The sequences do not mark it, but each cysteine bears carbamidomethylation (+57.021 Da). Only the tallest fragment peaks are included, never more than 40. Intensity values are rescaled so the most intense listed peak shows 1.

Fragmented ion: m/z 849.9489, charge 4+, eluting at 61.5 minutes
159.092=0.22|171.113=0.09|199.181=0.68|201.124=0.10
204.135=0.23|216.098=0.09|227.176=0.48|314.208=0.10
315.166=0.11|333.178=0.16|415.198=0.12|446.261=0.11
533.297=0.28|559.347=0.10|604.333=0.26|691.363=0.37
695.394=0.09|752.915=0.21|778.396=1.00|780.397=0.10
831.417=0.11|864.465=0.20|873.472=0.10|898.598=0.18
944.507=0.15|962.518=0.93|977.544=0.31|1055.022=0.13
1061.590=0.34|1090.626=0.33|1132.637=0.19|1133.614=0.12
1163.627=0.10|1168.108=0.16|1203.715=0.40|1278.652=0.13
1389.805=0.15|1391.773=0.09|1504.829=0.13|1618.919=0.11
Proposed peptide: IISLADNHILLWDLQESSSQAVLASSASLEGK as its M+1 isotope
Probability correct: 90%
Modifications: none | Monoisotopic mass: 3394.7620 Da | Measured neutral mass: 3395.766 Da (M+1 peak) | Residues the ladder does not order: L4-H8, L14-Q20, L23-A24, G31-K32
Ions assigned: 204.135 -> y2 | 333.178 -> y3 | 446.261 -> y4 | 533.297 -> y5 | 604.333 -> y6 | 691.363 -> y7 | 778.396 -> y8 | 962.518 -> y10 | 1061.590 -> y11 | 1132.637 -> y12 | 227.176 -> b2 | 314.208 -> b3 | 864.465 -> b8 | 977.544 -> b9 | 1090.626 -> b10 | 1203.715 -> b11 | 1389.805 -> b12 | 695.394 -> b12++ | 1504.829 -> b13 | 752.915 -> b13++ | 1168.108 -> b21++ | 315.166 -> y3-H2O | 831.417 -> y9-H2O | 944.507 -> y10-H2O | 199.181 -> a2 | 171.113 -> internal AV | 201.124 -> internal IS | 216.098 -> internal SQ | 415.198 -> internal LWD | 159.092 -> imm W

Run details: Sample from Homo sapiens. Digest: trypsin. Frag. method: HCD.